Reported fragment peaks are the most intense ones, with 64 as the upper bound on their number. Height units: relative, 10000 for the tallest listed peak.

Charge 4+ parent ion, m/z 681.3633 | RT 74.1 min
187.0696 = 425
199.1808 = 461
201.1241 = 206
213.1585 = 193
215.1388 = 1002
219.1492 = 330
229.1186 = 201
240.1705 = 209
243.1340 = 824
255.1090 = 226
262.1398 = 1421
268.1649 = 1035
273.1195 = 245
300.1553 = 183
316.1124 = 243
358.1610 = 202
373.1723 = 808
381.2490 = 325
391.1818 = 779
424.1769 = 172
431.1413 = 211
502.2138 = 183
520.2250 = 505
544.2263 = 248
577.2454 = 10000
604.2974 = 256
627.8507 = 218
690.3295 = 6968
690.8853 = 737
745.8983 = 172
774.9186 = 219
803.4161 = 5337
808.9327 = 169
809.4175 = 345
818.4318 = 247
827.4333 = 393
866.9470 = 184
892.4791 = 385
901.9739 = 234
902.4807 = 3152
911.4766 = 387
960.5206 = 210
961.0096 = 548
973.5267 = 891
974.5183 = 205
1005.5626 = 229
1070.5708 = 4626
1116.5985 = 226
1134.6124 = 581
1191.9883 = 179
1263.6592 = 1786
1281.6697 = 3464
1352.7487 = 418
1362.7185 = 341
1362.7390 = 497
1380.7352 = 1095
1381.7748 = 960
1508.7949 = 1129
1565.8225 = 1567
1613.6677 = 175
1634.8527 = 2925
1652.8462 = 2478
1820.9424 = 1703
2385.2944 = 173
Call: ELLGHKVDLEFVQGSPAVLLGEEDK
Confidence: confident
Modified residues: none
Elemental formula: C122H196N30O40
Calculated mass: 2721.4225 Da
Mass error: +0.6 ppm
Matched intensity: 92%
Bonds covered: 17 of 24
Protein match: Phenylalanine--tRNA ligase alpha subunit (SMACR_09396, A0A8S8ZH54)
Measured neutral mass: 2721.424 Da
Ion assignments: int GE = 187.0696, int DL-CO = 201.1241, int VL = 213.1585, a2 = 215.1388, int DL = 229.1186, b2 = 243.1340, int QGS-H2O = 255.1090, y2 = 262.1398, int PAV = 268.1649, int QGS = 273.1195, int LGE = 300.1553, int GEE = 316.1124, int DLE = 358.1610, y3-H2O = 373.1723, int PAVL = 381.2490, y3 = 391.1818, int GEED = 431.1413, y4-H2O = 502.2138, y4 = 520.2250, y5 = 577.2454, y6 = 690.3295, b12²⁺ = 690.8853, b13-H2O²⁺ = 745.8983, b14-NH3²⁺ = 774.9186, y7 = 803.4161, b15-NH3²⁺ = 818.4318, y23³⁺ = 827.4333, b16-NH3²⁺ = 866.9470, b8 = 892.4791, b17-H2O²⁺ = 901.9739, y8 = 902.4807, b18²⁺ = 960.5206, y9 = 973.5267, b9 = 1005.5626, y10 = 1070.5708, b10-H2O = 1116.5985, b10 = 1134.6124, b11-H2O = 1263.6592, b11 = 1281.6697, a12 = 1352.7487, b12-H2O = 1362.7390, b12 = 1380.7352, b13 = 1508.7949, b14 = 1565.8225, b15-H2O = 1634.8527, b15 = 1652.8462, b17 = 1820.9424

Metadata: The biological material was derived from Sordaria macrospora. Sample conditions: strain: R19027 (wild type); genotype: wild type; genome: PRJNA391581; material: mycelium; time: 7 days; medium: BMM liquid medium; method: trypsin digestion, pH 8. The protein sample was treated with trypsin for digestion.